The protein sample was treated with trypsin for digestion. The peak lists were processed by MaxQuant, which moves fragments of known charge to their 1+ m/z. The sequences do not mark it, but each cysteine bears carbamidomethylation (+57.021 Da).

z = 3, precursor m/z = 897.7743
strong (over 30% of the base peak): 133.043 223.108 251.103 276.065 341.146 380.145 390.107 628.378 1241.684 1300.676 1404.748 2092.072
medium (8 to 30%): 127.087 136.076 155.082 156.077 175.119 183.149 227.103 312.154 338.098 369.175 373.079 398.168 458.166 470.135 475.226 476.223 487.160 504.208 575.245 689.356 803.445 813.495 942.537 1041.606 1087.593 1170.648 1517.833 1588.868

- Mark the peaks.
  133.043 [a1], 136.076 [imm(Y)], 175.119 [y1], 227.103 [int(PE)], 276.065 [b2], 341.146 [int(PEN)], 373.079 [b3-NH3], 390.107 [b3], 470.135 [b4-NH3], 487.160 [b4], 504.208 [int(PENY)], 575.245 [int(PENYA)], 628.378 [y6], 813.495 [y8], 942.537 [y9], 1041.606 [y10], 1170.648 [y11], 1241.684 [y12], 1404.748 [y13], 1517.833 [y14], 1588.868 [y15], 2092.072 [y19]

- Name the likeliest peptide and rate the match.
  1. CDNPLPENYALYAEVEGKPLTAAR: 0.99

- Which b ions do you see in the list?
  b2, b3 and b4.

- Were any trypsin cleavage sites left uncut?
  Count: 0.

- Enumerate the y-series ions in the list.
  y1, y6, y8, y9, y10, y11, y12, y13, y14, y15 and y19.